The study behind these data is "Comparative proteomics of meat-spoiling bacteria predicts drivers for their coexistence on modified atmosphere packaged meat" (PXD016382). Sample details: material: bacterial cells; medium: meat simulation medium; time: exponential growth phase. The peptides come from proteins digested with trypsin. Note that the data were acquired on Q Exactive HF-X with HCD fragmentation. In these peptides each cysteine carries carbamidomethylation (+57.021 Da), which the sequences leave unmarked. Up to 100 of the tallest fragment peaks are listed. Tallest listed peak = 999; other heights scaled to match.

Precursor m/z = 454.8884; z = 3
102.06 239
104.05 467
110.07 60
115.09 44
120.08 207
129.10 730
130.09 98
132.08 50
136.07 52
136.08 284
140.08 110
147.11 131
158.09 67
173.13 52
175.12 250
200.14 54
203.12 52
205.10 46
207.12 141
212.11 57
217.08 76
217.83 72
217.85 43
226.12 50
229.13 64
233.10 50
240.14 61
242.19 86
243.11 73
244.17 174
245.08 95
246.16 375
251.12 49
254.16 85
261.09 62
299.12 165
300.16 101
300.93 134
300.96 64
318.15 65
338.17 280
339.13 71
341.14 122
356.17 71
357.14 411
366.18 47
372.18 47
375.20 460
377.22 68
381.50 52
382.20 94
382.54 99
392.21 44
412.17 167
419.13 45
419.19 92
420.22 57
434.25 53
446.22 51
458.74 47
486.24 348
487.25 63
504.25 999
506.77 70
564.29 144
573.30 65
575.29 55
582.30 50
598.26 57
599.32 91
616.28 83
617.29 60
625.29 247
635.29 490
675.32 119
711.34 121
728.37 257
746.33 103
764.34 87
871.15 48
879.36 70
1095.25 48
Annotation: y1 at 175.12, y2 at 246.16, y3 at 375.20, y4 at 504.25, y5 at 635.29, y5^2 at 318.15, y6 at 764.34, y7 at 879.36, y10^2 at 625.29, b2 at 242.19, b5 at 599.32, b5^2 at 300.16, b6 at 728.37, y1-17 at 158.09, y2-17 at 229.13, y4-18 at 486.24, y5-18 at 617.29, y6-18 at 746.33, y10-18^2 at 616.28, b5-17 at 582.30, b6-17 at 711.34, b6-17^2 at 356.17, internal-DE-28 at 217.08, internal-EM-28 at 233.10, internal-NQ at 243.11, internal-DE at 245.08, internal-EM at 261.09, E immonium at 102.06, M immonium at 104.05
Match: LKNQDEMEEAR
Chance of being right: 0.99
Theoretical neutral mass: 1361.6245 Da; Matched intensity: 50%; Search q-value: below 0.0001; Residues the ladder does not order: N3-Q4